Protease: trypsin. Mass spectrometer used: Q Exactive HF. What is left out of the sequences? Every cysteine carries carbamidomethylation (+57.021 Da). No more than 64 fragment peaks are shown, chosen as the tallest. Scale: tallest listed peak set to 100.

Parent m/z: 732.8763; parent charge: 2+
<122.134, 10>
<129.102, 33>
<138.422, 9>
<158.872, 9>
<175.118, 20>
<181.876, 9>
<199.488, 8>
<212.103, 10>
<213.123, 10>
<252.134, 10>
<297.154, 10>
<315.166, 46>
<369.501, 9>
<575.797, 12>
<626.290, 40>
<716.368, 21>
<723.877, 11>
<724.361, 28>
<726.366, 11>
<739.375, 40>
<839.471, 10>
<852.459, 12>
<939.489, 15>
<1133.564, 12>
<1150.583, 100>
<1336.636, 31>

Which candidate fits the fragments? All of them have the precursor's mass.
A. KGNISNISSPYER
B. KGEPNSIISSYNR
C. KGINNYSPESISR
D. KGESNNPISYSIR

Result: B, KGEPNSIISSYNR. Matching b and y ions: 2 for A, 11 for B, 2 for C and 5 for D.

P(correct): 99%
Assigned peaks: 175.118 y1+; 212.103 PN internal; 297.154 b3-H2O+; 315.166 b3+; 575.797 y10++; 626.290 y5+; 723.877 precursor-H2O++; 724.361 precursor-NH3++; 726.366 b7+; 739.375 y6+; 839.471 b8+; 852.459 y7+; 939.489 y8+; 1133.564 y10-NH3+; 1150.583 y10+; 1336.636 y12+